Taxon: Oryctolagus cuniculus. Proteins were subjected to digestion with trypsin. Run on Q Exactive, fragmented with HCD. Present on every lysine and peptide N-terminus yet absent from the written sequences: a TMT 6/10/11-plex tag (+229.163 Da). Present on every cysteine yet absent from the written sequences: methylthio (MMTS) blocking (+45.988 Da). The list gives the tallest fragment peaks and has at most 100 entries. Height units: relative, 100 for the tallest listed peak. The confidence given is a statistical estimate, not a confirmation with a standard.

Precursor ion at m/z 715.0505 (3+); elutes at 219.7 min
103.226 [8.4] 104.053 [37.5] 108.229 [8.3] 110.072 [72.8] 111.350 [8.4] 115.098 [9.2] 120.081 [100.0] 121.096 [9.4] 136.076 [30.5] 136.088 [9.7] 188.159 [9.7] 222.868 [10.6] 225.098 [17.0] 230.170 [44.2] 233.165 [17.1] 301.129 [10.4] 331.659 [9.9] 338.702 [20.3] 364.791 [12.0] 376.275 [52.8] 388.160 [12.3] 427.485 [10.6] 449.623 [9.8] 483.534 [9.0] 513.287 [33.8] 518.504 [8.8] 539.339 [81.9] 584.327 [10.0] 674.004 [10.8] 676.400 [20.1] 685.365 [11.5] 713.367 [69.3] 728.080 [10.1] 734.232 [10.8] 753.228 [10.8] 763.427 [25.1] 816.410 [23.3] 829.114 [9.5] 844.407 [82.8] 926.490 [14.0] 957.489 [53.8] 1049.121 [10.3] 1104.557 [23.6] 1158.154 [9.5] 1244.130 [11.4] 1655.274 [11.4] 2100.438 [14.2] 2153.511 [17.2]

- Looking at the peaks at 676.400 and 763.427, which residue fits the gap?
  Gap of 87.027 observed, consistent with residue mass 87.032 for serine (S).

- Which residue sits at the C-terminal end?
  Lysine [K].

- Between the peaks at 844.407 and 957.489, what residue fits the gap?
  The step is 113.082; leucine or isoleucine (L/I) has residue mass 113.084 and matches it.

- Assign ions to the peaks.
  376.275 is y1+ +K | 539.339 is y2+ +Y | 676.400 is y3+ +H | 338.702 is y3++ | 763.427 is y4+ +S | 926.490 is y5+ +Y | 513.287 is b3+ +PAD | 584.327 is b4+ +A | 713.367 is b5+ +E | 844.407 is b6+ +M | 957.489 is b7+ +L | 1104.557 is b8+ +F | 816.410 is a6+ | 225.098 is int. SH | 301.129 is int. HY | 388.160 is int. YSH | 104.053 is immonium M | 110.072 is immonium H | 120.081 is immonium F | 136.076 is immonium Y | 230.170 is whole tag

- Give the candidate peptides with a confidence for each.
  PADAEMLFIYSHYK, 99%

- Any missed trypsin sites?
  None were missed.